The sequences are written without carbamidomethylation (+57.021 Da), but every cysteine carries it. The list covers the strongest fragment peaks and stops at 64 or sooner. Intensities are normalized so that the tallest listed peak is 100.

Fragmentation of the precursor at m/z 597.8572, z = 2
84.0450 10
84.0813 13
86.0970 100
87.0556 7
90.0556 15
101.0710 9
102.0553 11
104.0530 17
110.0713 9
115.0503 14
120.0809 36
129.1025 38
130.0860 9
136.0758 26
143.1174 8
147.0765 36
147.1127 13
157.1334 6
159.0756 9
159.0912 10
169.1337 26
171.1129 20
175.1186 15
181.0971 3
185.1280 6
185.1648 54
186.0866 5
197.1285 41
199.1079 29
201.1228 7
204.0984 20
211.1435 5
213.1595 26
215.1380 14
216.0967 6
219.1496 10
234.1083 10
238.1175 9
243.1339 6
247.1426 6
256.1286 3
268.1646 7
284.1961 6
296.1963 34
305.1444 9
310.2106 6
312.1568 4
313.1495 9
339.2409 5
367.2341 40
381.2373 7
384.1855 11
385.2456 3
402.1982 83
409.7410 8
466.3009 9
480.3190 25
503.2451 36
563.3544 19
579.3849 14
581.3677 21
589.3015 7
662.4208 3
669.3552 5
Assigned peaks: 90.0556 [y1], 147.0765 [y2], 204.0984 [y3], 305.1444 [y4], 402.1982 [y5], 503.2451 [y6], 213.1595 [b2], 310.2106 [b3], 579.3849 [b6], 186.0866 [y3-H2O], 384.1855 [y5-H2O], 669.3552 [y8-H2O], 185.1648 [a2], 216.0967 [TGG internal], 238.1175 [PTG-H2O internal], 256.1286 [PTG internal], 284.1961 [VAL internal], 296.1963 [PVV internal], 313.1495 [PTGG internal], 367.2341 [PVVA internal], 385.2456 [VALT internal], 480.3190 [PVVAL internal], 581.3677 [PVVALT internal], 86.0970 [immonium L/I]
Interpretation: VIPVVALTPTGGA
Confidence in the match: 0.99
Elemental formula: C55H95N13O16; Calculated monoisotopic mass: 1193.7020 Da; Precursor error: -1.8 ppm; Cleavages seen: 9 of 12; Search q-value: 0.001; Taxon: Frankia alni; Observed mass: 1193.700 Da; Residues the ladder does not order: V1-I2, V4-A6

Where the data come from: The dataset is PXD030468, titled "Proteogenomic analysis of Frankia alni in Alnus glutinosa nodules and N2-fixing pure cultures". The biological source of the sample is Frankia alni. Recorded for this sample: strain: ACN14a. The protease used was trypsin. MS/MS acquired on Q Exactive HF.